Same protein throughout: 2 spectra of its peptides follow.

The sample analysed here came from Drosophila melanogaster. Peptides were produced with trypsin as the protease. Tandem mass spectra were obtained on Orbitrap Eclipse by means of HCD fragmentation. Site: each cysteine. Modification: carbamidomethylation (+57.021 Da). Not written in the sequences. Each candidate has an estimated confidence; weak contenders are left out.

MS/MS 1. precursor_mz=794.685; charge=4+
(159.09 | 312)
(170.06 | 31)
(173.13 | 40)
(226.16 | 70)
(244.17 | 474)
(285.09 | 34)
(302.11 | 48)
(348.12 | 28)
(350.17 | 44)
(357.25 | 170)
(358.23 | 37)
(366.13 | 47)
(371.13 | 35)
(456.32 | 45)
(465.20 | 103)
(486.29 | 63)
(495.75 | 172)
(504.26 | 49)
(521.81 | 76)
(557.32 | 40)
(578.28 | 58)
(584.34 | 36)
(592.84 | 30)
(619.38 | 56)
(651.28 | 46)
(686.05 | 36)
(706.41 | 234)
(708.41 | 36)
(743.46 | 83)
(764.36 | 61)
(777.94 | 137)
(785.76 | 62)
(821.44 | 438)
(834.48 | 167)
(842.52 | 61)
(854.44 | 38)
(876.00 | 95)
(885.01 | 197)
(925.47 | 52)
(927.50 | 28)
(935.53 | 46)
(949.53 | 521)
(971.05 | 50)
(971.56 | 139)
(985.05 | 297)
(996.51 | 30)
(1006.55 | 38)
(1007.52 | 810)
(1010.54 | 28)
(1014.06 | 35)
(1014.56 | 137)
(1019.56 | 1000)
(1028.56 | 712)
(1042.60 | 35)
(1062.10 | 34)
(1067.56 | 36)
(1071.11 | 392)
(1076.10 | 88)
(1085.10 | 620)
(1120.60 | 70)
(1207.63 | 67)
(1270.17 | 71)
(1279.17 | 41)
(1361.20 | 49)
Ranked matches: {"FVIRNIVEAAAVRDITEASIWDSYVLPK": "99%"}
Fragment ions:
| m/z | ion |
|---|---|
| 159.09 | immonium W |
| 226.16 | y2-H2O |
| 244.17 | y2 |
| 302.11 | internal-WD |
| 348.12 | internal-DSY-H2O |
| 350.17 | internal-SYV |
| 357.25 | y3 |
| 366.13 | internal-DSY |
| 456.32 | y4 |
| 465.20 | internal-DSYV |
| 486.29 | b8^2+ |
| 495.75 | y8-NH3^2+ |
| 504.26 | y8^2+ |
| 521.81 | b9^2+ |
| 557.32 | b10^2+ |
| 592.84 | b11^2+ |
| 619.38 | y5 |
| 686.05 | b19^3+ |
| 706.41 | y6 |
| 743.46 | b6 |
| 777.94 | b14^2+ |
| 785.76 | b21^3+ |
| 821.44 | y7 |
| 834.48 | b15^2+ |
| 842.52 | b7 |
| 876.00 | b16-H2O^2+ |
| 885.01 | b16^2+ |
| 949.53 | b17^2+ |
| 971.56 | b8 |
| 985.05 | b18^2+ |
| 1007.52 | y8 |
| 1010.54 | b27^3+ |
| 1019.56 | b19-H2O^2+ |
| 1028.56 | b19^2+ |
| 1042.60 | b9 |
| 1067.56 | y19^2+ |
| 1076.10 | b20-H2O^2+ |
| 1085.10 | b20^2+ |
| 1120.60 | y9 |
| 1207.63 | y10 |
| 1270.17 | b23-H2O^2+ |
| 1279.17 | b23^2+ |

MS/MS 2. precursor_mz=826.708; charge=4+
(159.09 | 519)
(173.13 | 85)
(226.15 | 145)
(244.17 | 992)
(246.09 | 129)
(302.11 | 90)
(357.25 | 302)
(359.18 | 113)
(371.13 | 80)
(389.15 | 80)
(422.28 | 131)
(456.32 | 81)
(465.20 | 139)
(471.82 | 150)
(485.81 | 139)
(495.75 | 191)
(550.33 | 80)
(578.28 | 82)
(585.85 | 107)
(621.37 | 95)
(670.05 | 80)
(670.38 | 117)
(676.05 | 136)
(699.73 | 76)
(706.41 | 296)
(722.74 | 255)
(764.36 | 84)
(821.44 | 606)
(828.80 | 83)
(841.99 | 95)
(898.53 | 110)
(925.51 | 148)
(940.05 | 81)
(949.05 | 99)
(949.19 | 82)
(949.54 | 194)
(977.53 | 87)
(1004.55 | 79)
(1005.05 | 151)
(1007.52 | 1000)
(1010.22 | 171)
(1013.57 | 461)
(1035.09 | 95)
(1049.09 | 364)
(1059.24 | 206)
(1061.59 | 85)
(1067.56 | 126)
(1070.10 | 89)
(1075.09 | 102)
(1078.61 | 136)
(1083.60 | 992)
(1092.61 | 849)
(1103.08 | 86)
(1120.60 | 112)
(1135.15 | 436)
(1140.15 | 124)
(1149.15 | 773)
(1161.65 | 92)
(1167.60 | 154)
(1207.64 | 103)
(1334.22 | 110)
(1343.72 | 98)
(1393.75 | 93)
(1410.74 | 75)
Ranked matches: {"KFVIRNIVEAAAVRDITEASIWDSYVLPK": "99%"}
Fragment ions:
| m/z | ion |
|---|---|
| 159.09 | immonium W |
| 226.15 | y2-H2O |
| 244.17 | y2 |
| 302.11 | internal-WD |
| 357.25 | y3 |
| 371.13 | internal-WDS-H2O |
| 389.15 | internal-WDS |
| 456.32 | y4 |
| 465.20 | internal-DSYV |
| 485.81 | b8^2+ |
| 495.75 | y8-NH3^2+ |
| 550.33 | b9^2+ |
| 585.85 | b10^2+ |
| 621.37 | b11^2+ |
| 676.05 | b18^3+ |
| 699.73 | b19^3+ |
| 706.41 | y6 |
| 821.44 | y7 |
| 841.99 | b15^2+ |
| 898.53 | b16^2+ |
| 940.05 | b17-H2O^2+ |
| 949.05 | b17^2+ |
| 1005.05 | b18-NH3^2+ |
| 1007.52 | y8 |
| 1010.22 | y27^3+ |
| 1013.57 | b18^2+ |
| 1049.09 | b19^2+ |
| 1059.24 | y28^3+ |
| 1067.56 | y19^2+ |
| 1083.60 | b20-H2O^2+ |
| 1092.61 | b20^2+ |
| 1103.08 | y20^2+ |
| 1120.60 | y9 |
| 1140.15 | b21-H2O^2+ |
| 1149.15 | b21^2+ |
| 1167.60 | y21^2+ |
| 1207.64 | y10 |
| 1334.22 | b24-H2O^2+ |

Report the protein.
Small ribosomal subunit protein eS26 (RpS26, P13008).

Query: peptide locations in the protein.
KFVIRNIVEAAAVRDITEASIWDSYVLPK (38-66), FVIRNIVEAAAVRDITEASIWDSYVLPK (39-66).

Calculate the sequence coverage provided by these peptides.
In residues: 29 of 114, or 25%.